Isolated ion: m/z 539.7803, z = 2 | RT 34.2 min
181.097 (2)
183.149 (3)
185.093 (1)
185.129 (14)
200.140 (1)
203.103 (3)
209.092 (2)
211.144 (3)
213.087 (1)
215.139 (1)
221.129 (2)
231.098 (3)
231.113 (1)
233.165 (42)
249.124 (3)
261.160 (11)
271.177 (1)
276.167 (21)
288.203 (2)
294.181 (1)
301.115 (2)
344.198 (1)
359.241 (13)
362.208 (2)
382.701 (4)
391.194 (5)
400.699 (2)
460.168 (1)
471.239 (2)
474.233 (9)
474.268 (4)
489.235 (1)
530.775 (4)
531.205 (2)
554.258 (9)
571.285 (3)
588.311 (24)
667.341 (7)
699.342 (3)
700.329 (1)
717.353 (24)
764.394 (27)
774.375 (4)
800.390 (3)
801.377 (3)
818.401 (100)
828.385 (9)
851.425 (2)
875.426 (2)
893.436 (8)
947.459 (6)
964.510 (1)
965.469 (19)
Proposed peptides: {"LFTENDAIR": "99%"}
Formula: C47H75N13O16; Calculated mass: 1077.5455 Da; Bond coverage: 7 of 8; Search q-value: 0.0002; Protein: GTP pyrophosphokinase (relA, Q8KC80); Residues: 507-515; Organism: Chlorobaculum tepidum; Order not shown by the fragments: I8-R9
Explained peaks:
185.129  internal AI
203.103  internal TE-CO
213.087  internal TE-H2O
221.129  internal FT-CO
231.098  internal TE
231.113  internal FT-H2O
233.165  a2
249.124  internal FT
261.160  b2
271.177  y2-NH3
288.203  y2
301.115  internal NDA
344.198  b3-H2O
359.241  y3
362.208  b3
400.699  y7-H2O 2+
460.168  internal TEND
474.233  y8-H2O 2+
474.268  y4
530.775  precursor-H2O 2+
571.285  y5-NH3
588.311  y5
699.342  y6-H2O
700.329  y6-NH3
717.353  y6
800.390  y7-H2O
801.377  y7-NH3
818.401  y7
947.459  y8-H2O
965.469  y8

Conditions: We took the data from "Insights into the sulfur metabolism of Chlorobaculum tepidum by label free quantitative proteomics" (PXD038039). Sample from Chlorobaculum tepidum TLS. Conditions of this sample: material: extracellular sulfur globules; time: 40 hours post incubation. The digest was prepared with trypsin. Peptide fragmentation: HCD.